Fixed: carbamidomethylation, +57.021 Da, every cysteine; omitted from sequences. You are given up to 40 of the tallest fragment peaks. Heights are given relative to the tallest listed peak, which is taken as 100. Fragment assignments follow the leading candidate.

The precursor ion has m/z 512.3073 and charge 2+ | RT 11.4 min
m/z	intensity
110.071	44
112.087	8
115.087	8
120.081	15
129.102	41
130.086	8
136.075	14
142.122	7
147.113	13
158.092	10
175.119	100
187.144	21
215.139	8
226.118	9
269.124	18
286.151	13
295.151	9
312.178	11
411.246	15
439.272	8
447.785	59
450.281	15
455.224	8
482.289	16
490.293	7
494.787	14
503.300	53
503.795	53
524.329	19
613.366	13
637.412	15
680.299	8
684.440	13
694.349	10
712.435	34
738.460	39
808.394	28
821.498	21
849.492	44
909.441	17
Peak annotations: imm. H at 110.071; imm. R-NH3 at 112.087; y1-NH3 at 158.092; y1 at 175.119; int. TL-CO at 187.144; int. TL at 215.139; b2-NH3 at 269.124; b2 at 286.151; y2-NH3 at 295.151; y2 at 312.178; y3 at 411.246; y7-NH3(2+) at 439.272; y7(2+) at 447.785; p-H2O(2+) at 503.300; p-NH3(2+) at 503.795; y4 at 524.329; b5 at 613.366; y5 at 637.412; a6 at 684.440; b6 at 712.435; y6 at 738.460; a7 at 821.498; b7 at 849.492
Sequence: ERTLLVHR (prob. 99%)
PTMs: none
Precursor error: +1.5 ppm
Explained intensity: 73%
Bond coverage: 7 of 7
Protein: RNA-splicing ligase RtcB homolog (RTCB, Q9Y3I0)
Location: 367-374
Taxon: Homo sapiens
Neutral mass: 1022.600 Da

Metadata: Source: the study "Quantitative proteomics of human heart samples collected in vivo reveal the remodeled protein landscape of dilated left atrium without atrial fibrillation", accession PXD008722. The biological source of the sample is Homo sapiens. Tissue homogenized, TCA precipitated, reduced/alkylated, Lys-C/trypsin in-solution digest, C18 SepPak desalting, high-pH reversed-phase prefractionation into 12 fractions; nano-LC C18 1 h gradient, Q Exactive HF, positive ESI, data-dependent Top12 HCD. Digest: trypsin. Ions fragmented via HCD.